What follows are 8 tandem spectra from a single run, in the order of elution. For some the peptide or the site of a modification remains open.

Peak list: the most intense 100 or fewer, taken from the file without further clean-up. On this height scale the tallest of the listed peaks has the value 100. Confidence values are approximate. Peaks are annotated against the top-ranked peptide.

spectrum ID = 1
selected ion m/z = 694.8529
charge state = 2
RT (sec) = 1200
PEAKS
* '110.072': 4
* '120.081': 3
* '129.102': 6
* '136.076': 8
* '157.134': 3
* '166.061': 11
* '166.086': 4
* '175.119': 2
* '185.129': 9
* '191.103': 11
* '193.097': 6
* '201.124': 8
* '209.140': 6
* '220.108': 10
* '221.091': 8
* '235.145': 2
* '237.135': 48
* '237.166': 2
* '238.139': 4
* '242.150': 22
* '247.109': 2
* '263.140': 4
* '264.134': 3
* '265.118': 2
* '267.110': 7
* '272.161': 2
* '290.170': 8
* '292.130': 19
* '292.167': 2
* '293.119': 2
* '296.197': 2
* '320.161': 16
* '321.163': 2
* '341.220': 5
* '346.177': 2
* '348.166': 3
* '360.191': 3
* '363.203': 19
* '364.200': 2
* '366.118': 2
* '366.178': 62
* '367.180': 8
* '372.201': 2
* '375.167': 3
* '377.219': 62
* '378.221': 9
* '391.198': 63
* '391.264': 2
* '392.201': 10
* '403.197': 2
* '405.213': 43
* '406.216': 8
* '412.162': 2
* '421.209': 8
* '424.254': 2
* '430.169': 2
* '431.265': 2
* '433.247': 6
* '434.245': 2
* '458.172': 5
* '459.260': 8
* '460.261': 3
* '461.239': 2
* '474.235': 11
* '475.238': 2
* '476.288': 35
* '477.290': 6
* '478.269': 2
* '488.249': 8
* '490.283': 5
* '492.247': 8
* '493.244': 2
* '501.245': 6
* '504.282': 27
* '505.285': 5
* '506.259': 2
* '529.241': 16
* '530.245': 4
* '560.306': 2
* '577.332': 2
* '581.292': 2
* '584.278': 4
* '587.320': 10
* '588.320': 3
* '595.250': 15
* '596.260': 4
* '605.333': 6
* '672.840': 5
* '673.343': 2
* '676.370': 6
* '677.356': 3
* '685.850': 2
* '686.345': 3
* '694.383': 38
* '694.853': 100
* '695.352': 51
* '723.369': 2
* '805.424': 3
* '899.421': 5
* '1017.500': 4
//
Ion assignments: none
Ranked matches: none found

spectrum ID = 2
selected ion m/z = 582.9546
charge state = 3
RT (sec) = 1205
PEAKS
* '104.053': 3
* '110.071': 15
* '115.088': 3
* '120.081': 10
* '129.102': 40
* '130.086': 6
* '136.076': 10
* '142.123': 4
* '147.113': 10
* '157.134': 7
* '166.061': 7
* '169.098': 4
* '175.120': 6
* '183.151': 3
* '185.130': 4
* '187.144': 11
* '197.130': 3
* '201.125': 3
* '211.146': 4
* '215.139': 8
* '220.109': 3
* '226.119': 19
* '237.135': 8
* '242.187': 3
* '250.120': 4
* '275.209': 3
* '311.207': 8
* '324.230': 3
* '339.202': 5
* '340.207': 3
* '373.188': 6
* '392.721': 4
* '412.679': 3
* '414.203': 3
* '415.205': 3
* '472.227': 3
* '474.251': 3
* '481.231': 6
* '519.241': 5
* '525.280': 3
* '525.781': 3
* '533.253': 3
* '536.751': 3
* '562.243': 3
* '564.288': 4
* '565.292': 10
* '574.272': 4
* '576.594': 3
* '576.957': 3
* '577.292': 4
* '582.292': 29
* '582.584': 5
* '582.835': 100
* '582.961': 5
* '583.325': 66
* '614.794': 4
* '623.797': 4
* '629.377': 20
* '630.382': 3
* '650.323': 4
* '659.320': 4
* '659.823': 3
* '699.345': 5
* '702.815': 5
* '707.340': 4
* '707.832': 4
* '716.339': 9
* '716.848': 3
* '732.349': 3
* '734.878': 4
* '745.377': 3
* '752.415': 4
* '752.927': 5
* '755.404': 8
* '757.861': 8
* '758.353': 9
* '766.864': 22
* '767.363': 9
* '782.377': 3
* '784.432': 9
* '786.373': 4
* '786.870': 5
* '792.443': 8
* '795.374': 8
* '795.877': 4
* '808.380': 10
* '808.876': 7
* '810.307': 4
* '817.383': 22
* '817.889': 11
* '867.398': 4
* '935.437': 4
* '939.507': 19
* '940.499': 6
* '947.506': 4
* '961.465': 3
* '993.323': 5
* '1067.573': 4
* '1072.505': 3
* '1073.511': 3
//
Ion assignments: none
Ranked matches: unidentified

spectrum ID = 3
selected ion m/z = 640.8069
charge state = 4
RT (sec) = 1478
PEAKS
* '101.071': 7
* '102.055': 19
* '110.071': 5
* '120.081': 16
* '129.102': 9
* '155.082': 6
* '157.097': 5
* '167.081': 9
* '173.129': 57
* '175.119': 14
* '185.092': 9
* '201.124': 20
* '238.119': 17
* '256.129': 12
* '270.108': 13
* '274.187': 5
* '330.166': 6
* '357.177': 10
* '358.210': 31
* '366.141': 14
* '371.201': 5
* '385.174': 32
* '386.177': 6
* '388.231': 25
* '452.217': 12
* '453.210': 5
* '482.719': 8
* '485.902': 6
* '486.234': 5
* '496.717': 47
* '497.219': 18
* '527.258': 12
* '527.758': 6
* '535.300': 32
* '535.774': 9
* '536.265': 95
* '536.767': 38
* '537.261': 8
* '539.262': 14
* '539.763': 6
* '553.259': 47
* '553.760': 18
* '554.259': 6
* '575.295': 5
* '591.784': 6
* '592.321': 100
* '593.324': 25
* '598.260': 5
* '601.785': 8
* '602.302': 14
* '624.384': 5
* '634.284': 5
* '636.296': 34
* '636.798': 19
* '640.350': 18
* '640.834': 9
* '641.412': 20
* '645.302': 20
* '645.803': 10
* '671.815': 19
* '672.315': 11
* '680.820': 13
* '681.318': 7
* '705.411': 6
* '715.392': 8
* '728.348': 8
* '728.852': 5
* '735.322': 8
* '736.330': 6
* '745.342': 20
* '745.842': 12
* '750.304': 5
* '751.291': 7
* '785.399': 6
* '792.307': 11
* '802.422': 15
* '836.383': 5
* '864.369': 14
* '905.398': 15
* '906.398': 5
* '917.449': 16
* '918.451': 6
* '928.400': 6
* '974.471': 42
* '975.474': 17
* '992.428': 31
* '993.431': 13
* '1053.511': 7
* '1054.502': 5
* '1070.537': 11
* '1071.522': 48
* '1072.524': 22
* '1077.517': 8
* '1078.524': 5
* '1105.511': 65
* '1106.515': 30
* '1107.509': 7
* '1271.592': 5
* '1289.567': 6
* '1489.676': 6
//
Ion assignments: 175.12 y1 +R; 274.19 y2 +V; 388.23 y3 +N; 535.30 y4 +F; 592.32 y5 +G; 705.41 y6 +I; 802.42 y7 +N(-nh3); 917.45 y8 +D; 974.47 y9 +G; 1071.52 y10 +P; 536.27 y10++; 1271.59 y12 +AE; 728.35 y14++ +PS; 201.12 b2 +TV; 330.17 b3 +E; 598.26 b5 +MH; 735.32 b6 +H; 864.37 b7 +E; 992.43 b8 +Q; 496.72 b8++; 1105.51 b9 +L; 553.26 b9++; 601.79 b10++ +P; 645.30 b11++ +S; 680.82 b12++ +A; 1489.68 b13 +E; 745.34 b13++; 928.40 b17++; 371.20 y3-NH3; 575.30 y5-NH3; 785.40 y7-NH3; 1053.51 y10-H2O; 1054.50 y10-NH3; 527.26 y10-H2O++; 591.78 y11-H2O++; 671.82 b12-H2O++; 173.13 a2; 1077.52 a9; 155.08 int. PG; 157.10 int. PS-CO; 167.08 int. PS-H2O; 185.09 int. PS; 238.12 int. PSA-H2O; 256.13 int. PSA; 270.11 int. PGD; 385.17 int. PSAE; 497.22 int. VEMH; 101.07 immonium Q; 102.06 immonium E; 110.07 immonium H; 120.08 immonium F; 386.18 int. PSAE isotope; 527.76 y10-H2O++ isotope; 536.77 y10++ isotope; 553.76 b9++ isotope; 554.26 b9++ 2nd isotope; 593.32 y5 isotope; 645.80 b11++ isotope; 672.32 b12-H2O++ isotope; 681.32 b12++ isotope; 728.85 y14++ isotope; 736.33 b6 isotope; 745.84 b13++ isotope; 918.45 y8 isotope; 975.47 y9 isotope; 993.43 b8 isotope; 1072.52 y10 isotope; 1078.52 a9 isotope; 1106.52 b9 isotope; 1107.51 b9 2nd isotope
Ranked matches:
- TVEMHHEQLPSAEPGDN(-nh3)IGFNVR | 0.75
- other | 0.25

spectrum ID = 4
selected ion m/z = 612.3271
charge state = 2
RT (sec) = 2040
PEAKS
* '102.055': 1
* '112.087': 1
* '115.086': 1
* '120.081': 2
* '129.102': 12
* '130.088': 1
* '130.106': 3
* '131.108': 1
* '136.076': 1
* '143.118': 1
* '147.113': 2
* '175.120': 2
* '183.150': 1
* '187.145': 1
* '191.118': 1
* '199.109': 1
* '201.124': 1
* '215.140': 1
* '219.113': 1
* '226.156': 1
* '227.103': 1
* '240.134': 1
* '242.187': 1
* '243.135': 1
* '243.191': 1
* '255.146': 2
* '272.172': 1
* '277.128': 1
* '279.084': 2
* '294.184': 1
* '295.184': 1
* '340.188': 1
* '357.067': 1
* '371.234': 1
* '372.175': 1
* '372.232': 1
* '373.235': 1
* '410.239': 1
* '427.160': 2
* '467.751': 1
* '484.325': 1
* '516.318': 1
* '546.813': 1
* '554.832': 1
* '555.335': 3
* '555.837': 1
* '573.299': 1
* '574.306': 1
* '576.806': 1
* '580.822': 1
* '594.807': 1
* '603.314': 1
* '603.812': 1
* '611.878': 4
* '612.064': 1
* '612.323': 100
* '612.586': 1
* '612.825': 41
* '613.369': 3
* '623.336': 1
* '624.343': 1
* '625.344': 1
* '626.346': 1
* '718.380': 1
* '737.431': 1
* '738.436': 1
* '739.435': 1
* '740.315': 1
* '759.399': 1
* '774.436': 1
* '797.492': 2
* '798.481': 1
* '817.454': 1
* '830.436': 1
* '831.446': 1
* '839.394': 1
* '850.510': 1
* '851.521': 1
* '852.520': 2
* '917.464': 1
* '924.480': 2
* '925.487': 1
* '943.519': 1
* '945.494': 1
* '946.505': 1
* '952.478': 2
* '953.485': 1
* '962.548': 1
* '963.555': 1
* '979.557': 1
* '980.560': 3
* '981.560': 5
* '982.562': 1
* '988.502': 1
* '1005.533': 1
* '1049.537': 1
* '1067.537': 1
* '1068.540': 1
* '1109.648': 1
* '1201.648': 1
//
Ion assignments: 175.12 y1 +R; 272.17 y2 +P; 484.33 y4 +VI; 797.49 y7 +ALE; 467.75 y8++ +D(na); 1005.53 y9 +A; 576.81 y10++ +F; 219.11 b2 +AF; 427.16 b4 +AD(na); 740.32 b7 +ALE; 839.39 b8 +V; 952.48 b9 +I; 1049.54 b10 +P; 255.15 y2-NH3; 917.46 y8-NH3; 988.50 y9-NH3; 191.12 a2; 924.48 a9; 603.31 precursor-H2O++; 612.32 precursor++; 102.06 immonium E; 112.09 immonium R-NH3; 120.08 immonium F; 603.81 precursor-H2O++ isotope; 612.83 precursor++ isotope; 925.49 a9 isotope; 953.49 b9 isotope
Ranked matches:
- AFADALEVIPR, carrying a sodium ion in place of a proton (+21.982 Da) at an undetermined site | 0.90

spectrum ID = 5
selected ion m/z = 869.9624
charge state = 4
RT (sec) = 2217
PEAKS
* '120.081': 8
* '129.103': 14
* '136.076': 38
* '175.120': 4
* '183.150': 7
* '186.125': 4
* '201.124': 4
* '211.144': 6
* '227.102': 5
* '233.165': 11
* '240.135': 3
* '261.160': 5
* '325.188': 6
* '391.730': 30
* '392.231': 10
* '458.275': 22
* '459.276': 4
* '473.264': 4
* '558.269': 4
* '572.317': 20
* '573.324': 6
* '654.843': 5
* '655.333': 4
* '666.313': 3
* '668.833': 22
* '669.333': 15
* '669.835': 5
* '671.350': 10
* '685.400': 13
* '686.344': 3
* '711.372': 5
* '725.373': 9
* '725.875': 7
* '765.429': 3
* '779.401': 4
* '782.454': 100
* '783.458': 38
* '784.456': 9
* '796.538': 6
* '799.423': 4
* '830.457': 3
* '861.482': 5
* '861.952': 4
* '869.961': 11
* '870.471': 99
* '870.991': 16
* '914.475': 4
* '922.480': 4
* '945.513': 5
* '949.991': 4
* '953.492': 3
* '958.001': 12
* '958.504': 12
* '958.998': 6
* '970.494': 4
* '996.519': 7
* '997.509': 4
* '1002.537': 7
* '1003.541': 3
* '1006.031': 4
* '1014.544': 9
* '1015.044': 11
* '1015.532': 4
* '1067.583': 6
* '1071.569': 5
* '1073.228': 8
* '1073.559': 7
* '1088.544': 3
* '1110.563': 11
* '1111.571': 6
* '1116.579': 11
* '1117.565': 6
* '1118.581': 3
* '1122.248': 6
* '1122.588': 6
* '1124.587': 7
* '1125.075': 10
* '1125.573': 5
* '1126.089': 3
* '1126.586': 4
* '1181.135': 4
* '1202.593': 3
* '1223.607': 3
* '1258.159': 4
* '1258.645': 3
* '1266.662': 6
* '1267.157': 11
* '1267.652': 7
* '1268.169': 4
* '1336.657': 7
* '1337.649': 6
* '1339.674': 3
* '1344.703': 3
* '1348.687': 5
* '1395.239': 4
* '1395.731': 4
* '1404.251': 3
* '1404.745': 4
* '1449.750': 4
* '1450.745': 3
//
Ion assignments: 175.12 y1 +R; 458.28 y4 +PVS; 572.32 y5 +N; 685.40 y6 +L; 782.45 y7 +P; 391.73 y7++; 945.51 y8 +Y; 473.26 y8++; 1002.54 y9 +G; 1116.58 y10 +N; 1344.70 y12 +DI; 922.48 y16++; 958.00 y17++ +A; 1014.54 y18++ +I; 261.16 b2 +IF; 671.35 b7; 996.52 b10 +PLD; 1110.56 b12 +GG; 1336.66 b14 +PE; 668.83 b14++; 1449.75 b15 +I; 725.37 b15++; 1124.59 b22++; 1181.14 b23++ +I; 1266.66 b25++ +NG; 765.43 y7-NH3; 1006.03 y18-NH3++; 1395.24 y26-NH3++; 1258.16 b25-NH3++; 1339.67 b26-NH3++; 233.17 a2; 869.96 precursor++++; 183.15 int. PL-CO; 186.13 int. GK; 211.14 int. PL; 227.10 int. PE; 325.19 int. PLN; 120.08 immonium F; 136.08 immonium Y; 392.23 y7++ isotope; 459.28 y4 isotope; 573.32 y5 isotope; 669.33 b14++ isotope; 669.84 b14++ 2nd isotope; 725.88 b15++ isotope; 783.46 y7 isotope; 784.46 y7 2nd isotope; 958.50 y17++ isotope; 959.00 y17++ 2nd isotope; 1003.54 y9 isotope; 1015.04 y18++ isotope; 1111.57 b12 isotope; 1267.16 b25++ isotope; 1267.65 b25++ 2nd isotope; 1395.73 y26-NH3++ isotope; 1450.75 b15 isotope
Ranked matches:
- IFN(-nh3)GAGKPLDGGPEIIAEEKLDINGYPLNPVSR | 0.70
- other | 0.30

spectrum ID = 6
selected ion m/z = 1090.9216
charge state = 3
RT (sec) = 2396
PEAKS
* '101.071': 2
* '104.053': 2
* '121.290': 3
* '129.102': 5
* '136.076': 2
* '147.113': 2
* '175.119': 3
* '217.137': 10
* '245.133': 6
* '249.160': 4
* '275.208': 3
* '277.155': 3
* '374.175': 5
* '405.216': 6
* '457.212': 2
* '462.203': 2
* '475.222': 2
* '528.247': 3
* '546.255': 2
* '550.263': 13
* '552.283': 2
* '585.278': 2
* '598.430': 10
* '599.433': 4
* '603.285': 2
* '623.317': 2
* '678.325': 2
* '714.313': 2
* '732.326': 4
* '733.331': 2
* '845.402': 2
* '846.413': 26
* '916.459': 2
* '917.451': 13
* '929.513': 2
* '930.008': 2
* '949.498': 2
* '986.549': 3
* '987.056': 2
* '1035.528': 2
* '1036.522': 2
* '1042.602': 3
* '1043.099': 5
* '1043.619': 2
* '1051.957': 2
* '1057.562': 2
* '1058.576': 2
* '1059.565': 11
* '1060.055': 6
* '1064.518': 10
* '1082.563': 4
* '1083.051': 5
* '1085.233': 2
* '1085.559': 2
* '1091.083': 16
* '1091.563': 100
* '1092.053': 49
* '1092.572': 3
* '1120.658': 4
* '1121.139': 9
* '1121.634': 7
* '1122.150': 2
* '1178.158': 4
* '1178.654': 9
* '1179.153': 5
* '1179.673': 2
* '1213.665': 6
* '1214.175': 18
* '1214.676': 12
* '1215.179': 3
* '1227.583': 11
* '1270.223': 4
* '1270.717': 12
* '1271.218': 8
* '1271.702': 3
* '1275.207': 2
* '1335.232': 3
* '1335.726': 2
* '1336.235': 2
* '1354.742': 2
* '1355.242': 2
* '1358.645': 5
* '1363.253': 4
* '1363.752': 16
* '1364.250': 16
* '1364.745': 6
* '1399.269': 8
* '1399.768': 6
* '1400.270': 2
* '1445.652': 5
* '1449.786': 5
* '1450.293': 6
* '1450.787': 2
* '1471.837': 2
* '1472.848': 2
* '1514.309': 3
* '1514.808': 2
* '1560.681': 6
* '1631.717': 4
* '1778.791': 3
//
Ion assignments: 147.11 y1 +K; 275.21 y2 +K; 598.43 y5 +PLI; 1471.84 y13; 929.51 y17++; 1042.60 y19++ +LI; 1120.66 y21++ +GV; 1178.16 y22++ +D; 1213.67 y23++ +A; 1270.22 y24++ +I; 1363.25 y26++ +GE; 245.13 b2 +ML; 374.18 b3 +E; 475.22 b4 +T; 546.26 b5 +A; 603.29 b6 +G; 732.33 b7 +E; 845.40 b8 +I; 916.46 b9 +A; 129.10 y1-H2O; 1354.74 y26-NH3++; 457.21 b4-H2O; 528.25 b5-H2O; 585.28 b6-H2O; 714.31 b7-H2O; 217.14 a2; 1085.23 precursor-NH3+++; 104.05 immonium M; 599.43 y5 isotope; 733.33 b7 isotope; 930.01 y17++ isotope; 1043.10 y19++ isotope; 1085.56 precursor-NH3+++ isotope; 1178.65 y22++ isotope; 1179.15 y22++ 2nd isotope; 1355.24 y26-NH3++ isotope; 1472.85 y13 isotope
Ranked matches:
- MLETAGEIADGVLINASNP(ox)KDFEAAVPLIKK | 0.65
- other | 0.35

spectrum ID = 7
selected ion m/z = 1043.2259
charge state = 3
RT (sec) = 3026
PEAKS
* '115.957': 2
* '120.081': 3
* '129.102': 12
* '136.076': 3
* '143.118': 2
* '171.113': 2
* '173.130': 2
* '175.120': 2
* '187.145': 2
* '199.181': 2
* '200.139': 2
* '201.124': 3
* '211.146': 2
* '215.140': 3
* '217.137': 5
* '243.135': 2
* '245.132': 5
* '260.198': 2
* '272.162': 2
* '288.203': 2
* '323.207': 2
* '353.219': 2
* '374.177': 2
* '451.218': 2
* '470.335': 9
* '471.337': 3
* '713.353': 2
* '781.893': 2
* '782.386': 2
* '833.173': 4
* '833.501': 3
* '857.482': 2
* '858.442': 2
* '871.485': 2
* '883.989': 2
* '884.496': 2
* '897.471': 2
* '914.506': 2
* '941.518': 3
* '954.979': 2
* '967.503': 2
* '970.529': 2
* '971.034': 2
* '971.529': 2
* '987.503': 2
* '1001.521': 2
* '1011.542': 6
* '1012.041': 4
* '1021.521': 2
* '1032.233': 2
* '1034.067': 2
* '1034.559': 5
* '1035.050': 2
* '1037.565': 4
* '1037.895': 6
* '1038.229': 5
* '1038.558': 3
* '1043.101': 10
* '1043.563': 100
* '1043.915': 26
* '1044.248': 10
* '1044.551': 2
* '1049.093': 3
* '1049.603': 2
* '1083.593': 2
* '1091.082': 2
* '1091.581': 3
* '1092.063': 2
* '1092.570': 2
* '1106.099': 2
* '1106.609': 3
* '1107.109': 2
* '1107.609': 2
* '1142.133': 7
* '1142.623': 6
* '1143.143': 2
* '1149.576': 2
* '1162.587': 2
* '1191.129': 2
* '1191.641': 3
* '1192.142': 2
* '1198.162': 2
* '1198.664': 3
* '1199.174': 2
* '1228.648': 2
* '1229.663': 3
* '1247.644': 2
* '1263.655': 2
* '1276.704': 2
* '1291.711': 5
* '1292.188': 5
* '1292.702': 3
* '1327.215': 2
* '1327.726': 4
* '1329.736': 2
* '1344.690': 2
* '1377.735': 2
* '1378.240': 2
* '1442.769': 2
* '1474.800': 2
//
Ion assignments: 260.20 y2 +IK; 187.15 y3++ +L; 470.34 y4 +P; 914.51 y17++; 1049.09 y20++ +GVL; 1142.13 y22++ +AD; 1198.66 y23++ +I; 1291.71 y25++ +GE; 1327.22 y26++ +A; 1377.74 y27++ +T; 245.13 b2 +ML; 374.18 b3 +E; 129.10 y1-H2O; 217.14 a2; 120.08 immonium F; 471.34 y4 isotope; 1049.60 y20++ isotope; 1199.17 y23++ isotope; 1327.73 y26++ isotope; 1378.24 y27++ isotope
Ranked matches:
- MLETAGEIADGVLIN(deam)ASNPKDFEAAVPLIK | 0.55
- MLETAGEIADGVLINASN(deam)PKDFEAAVPLIK | 0.25
- other | 0.20
The doubt is over which residue is modified.

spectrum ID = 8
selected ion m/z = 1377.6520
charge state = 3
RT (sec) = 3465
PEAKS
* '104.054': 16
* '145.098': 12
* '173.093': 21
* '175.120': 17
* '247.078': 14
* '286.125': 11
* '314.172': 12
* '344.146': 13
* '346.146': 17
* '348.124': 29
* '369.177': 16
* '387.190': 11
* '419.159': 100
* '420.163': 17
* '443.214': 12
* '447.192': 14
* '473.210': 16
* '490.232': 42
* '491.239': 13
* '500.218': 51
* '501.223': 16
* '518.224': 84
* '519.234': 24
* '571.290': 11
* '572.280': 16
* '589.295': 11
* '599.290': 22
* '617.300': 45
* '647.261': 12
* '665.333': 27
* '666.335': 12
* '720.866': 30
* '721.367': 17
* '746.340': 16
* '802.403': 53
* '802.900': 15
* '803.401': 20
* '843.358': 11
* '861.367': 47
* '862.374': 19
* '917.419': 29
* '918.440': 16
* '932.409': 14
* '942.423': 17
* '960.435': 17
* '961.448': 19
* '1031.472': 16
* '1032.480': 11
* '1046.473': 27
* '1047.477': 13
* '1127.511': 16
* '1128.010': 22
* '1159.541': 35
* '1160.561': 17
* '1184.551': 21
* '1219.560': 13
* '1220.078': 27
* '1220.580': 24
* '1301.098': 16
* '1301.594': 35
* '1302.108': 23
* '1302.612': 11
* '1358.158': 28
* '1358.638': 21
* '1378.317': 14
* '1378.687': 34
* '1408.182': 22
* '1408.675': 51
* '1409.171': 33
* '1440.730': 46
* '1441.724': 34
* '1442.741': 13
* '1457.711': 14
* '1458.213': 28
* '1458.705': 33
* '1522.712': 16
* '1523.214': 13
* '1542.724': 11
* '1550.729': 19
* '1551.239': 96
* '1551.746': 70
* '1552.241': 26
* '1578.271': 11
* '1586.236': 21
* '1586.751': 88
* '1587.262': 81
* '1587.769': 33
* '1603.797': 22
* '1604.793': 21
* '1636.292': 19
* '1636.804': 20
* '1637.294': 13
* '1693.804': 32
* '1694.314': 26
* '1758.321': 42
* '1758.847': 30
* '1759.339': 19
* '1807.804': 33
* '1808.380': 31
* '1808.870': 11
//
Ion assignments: 175.12 y1 +R; 917.42 y8; 1046.47 y9 +E; 1159.54 y10 +L; 1440.73 y13 +PAL; 720.87 y13++; 1603.80 y14 +Y; 802.40 y14++; 1127.51 y19++; 1219.56 y21++ +AL; 1301.10 y22++ +Y; 1408.18 y24++ +TL; 1457.71 y25++ +V; 1550.73 y27++ +GE; 1586.24 y28++ +A; 173.09 b2 +AT; 419.16 b4 +MD; 518.22 b5 +V; 617.30 b6 +V; 746.34 b7 +E; 861.37 b8 +D; 960.44 b9 +V; 1031.47 b10 +A; 1693.80 b16; 1586.75 y14-NH3; 286.13 b3-H2O; 500.22 b5-H2O; 599.29 b6-H2O; 843.36 b8-H2O; 942.42 b9-H2O; 145.10 a2; 490.23 a5; 247.08 int. MD; 314.17 int. DVV; 344.15 int. VED; 346.15 int. MDV; 348.12 int. TMD; 387.19 int. GEVT; 443.21 int. DVVE; 447.19 int. TMDV; 104.05 immonium M; 420.16 b4 isotope; 491.24 a5 isotope; 501.22 b5-H2O isotope; 721.37 y13++ isotope; 802.90 y14++ isotope; 803.40 y14++ 2nd isotope; 862.37 b8 isotope; 1032.48 b10 isotope; 1047.48 y9 isotope; 1128.01 y19++ isotope; 1301.59 y22++ isotope; 1408.68 y24++ isotope; 1409.17 y24++ 2nd isotope; 1441.72 y13 isotope; 1458.21 y25++ isotope; 1458.71 y25++ 2nd isotope; 1604.79 y14 isotope
Ranked matches:
- ATMDVVEDVAGEVTLYALEQYDDYPALLED(me)HFGGSQR | 0.50
- ATMDVVEDVAGEVTLYALEQYDDYPALLEDHFGGSQR(me) | 0.15
- ATMDVVEDVAGEVTLYALEQYDDYPALLE(me)DHFGGSQR | 0.05
- other | 0.30
The doubt is over which residue is modified.

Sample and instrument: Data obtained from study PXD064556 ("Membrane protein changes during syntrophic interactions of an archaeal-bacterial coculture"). The study covers Nitratidesulfovibrio vulgaris str. Hildenborough and Methanococcus maripaludis S2. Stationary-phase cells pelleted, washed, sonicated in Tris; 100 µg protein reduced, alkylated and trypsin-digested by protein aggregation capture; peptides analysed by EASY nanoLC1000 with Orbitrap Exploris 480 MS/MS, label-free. Conditions of this sample: treatment: monoculture; material: whole cells; medium: CCMA medium, anaerobic, 37 °C; time: stationary phase. The protease here was trypsin. Instrument and fragmentation method: Orbitrap Exploris 480, HCD.